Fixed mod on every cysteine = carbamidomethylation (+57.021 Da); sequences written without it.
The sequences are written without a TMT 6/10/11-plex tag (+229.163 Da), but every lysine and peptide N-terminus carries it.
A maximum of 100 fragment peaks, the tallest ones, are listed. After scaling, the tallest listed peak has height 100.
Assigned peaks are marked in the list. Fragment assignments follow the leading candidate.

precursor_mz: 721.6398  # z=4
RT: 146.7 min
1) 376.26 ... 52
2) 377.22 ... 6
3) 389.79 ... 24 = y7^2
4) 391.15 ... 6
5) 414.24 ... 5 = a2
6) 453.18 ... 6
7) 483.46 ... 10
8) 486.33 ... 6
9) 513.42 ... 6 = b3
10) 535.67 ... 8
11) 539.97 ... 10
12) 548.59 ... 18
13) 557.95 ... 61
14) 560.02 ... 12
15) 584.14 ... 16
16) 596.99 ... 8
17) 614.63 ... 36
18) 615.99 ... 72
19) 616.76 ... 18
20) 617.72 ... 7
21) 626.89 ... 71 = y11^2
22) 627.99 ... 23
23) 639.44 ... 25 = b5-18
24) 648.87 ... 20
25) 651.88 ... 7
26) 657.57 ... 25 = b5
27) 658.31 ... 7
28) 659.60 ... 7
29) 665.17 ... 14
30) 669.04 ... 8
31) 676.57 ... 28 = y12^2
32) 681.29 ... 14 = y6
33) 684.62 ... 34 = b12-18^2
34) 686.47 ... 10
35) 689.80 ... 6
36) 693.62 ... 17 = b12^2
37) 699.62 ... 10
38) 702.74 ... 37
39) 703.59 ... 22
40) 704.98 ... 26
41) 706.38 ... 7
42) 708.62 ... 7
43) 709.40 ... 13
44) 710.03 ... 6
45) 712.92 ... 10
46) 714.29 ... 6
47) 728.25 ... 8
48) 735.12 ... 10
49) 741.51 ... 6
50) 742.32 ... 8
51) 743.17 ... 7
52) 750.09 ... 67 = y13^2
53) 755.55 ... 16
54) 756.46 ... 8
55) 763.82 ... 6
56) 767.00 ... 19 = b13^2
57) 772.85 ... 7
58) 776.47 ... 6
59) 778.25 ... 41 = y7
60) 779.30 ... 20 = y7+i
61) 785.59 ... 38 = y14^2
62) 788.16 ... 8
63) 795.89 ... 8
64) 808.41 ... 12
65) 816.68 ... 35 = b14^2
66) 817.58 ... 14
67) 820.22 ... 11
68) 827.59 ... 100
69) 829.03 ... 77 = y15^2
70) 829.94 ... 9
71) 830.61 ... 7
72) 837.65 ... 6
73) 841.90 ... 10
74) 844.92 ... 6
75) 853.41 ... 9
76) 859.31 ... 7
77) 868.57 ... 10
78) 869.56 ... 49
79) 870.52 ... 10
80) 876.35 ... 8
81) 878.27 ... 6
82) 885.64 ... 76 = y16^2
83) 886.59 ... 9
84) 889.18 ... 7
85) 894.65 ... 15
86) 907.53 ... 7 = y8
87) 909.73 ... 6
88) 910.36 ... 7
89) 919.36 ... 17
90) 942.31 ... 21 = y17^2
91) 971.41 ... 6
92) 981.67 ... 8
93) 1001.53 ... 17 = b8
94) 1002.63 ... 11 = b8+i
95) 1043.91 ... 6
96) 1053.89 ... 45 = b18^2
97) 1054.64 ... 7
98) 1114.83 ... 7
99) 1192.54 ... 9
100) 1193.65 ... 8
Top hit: LVAGSTDQLLSAFVPPEEPPLQPAR with a sodium ion in place of a proton (+21.982 Da); the site is not settled
Reliability: 90%
Organism: Homo sapiens

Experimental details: The sample was sourced from Homo sapiens. Sample conditions: fraction: 18. The protease used was trypsin. Mass spectrometer Orbitrap Fusion Lumos, fragmentation CID. Fragment m/z values are accurate only to about 0.5.